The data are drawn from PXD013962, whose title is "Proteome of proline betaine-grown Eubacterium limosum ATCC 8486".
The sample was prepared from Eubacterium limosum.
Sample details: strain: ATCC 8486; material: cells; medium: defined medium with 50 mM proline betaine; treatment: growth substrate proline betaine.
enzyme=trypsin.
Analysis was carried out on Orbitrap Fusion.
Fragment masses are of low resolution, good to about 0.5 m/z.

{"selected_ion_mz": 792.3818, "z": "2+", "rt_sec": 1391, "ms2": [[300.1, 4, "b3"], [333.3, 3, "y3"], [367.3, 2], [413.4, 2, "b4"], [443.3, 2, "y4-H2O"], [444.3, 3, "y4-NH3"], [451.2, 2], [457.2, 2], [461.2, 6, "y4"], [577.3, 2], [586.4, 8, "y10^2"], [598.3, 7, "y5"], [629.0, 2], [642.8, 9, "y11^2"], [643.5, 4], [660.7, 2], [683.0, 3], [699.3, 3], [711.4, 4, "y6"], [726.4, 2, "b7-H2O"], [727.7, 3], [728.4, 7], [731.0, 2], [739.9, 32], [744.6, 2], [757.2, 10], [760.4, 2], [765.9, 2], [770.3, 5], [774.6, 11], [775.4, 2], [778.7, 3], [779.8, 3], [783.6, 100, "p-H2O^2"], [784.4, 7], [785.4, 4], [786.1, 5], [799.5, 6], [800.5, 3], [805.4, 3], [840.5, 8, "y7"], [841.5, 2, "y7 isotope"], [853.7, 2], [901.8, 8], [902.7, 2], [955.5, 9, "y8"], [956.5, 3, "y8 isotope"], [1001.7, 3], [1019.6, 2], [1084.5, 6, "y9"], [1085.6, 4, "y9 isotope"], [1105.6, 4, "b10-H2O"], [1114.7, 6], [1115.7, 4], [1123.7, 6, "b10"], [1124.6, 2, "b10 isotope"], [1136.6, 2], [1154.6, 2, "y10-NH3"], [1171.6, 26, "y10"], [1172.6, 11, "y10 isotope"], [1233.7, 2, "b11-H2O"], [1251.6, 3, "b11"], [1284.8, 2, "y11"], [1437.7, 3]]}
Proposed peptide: EGLISEDELHQGEK
Assignment confidence: 0.99
Other candidates: none close
Modifications: none | Precursor error: +1.0 ppm | Matched intensity: 60% | Bonds covered: 9 of 13 | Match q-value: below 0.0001 | From protein: Ribosome-recycling factor (frr, A0AAC9QXQ1) | Observed mass: 1582.749 Da